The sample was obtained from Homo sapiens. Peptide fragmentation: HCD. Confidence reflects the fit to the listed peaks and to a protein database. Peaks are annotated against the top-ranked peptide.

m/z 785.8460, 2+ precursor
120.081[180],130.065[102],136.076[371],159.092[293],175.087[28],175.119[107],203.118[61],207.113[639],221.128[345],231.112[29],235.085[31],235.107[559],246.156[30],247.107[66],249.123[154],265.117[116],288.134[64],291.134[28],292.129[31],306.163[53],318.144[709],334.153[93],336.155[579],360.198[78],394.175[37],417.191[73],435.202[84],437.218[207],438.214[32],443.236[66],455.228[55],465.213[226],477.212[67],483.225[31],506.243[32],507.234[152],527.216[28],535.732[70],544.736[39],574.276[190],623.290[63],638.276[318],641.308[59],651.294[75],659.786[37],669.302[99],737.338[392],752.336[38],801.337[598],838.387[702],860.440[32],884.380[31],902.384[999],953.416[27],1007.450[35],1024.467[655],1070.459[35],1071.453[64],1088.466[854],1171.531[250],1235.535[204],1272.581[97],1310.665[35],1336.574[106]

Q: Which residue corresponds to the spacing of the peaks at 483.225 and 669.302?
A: The two peaks differ by 186.077; this matches tryptophan (W), residue mass 186.079.

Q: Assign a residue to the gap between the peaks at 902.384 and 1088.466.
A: A difference of 186.082 is observed; it matches tryptophan (W), residue mass 186.079.

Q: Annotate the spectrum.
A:
  120.081 imm. F
  136.076 imm. Y
  159.092 imm. W
  175.119 y1
  207.113 a2
  221.128 int TF-CO
  231.112 int TF-H2O
  235.107 b2
  246.156 y2
  247.107 int YT-H2O
  249.123 int TF
  265.117 int YT
  288.134 int WT
  306.163 int FW-CO
  318.144 b3-H2O
  334.153 int FW
  336.155 b3
  360.198 y3
  417.191 int TFW-H2O
  435.202 int TFW
  443.236 y4-CH4SO
  455.228 a4
  465.213 b4-H2O
  483.225 b4
  507.234 y4
  535.732 y8-H2O^2+
  544.736 y8^2+
  574.276 y5-CH4SO
  638.276 y5
  641.308 a5
  651.294 b5-H2O
  659.786 y10-H2O^2+
  669.302 b5
  737.338 y6-CH4SO
  752.336 b6-H2O
  801.337 y6
  838.387 y7-CH4SO
  884.380 y7-H2O
  902.384 y7
  1024.467 y8-CH4SO
  1070.459 y8-H2O
  1088.466 y8
  1171.531 y9-CH4SO
  1235.535 y9
  1272.581 y10-CH4SO
  1336.574 y10

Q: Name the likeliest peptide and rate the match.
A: AYTFWTYMM[Oxidation]NAR [0.98]

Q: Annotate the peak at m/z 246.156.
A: Identity of m/z 246.156: y2 - the last 2 residues (AR), charge 1+.

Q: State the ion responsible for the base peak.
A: Peak at m/z 902.384, assigned y7: the last 7 residues (TYMMNAR), charge 1+.

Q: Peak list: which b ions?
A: b2, b3, b4 and b5.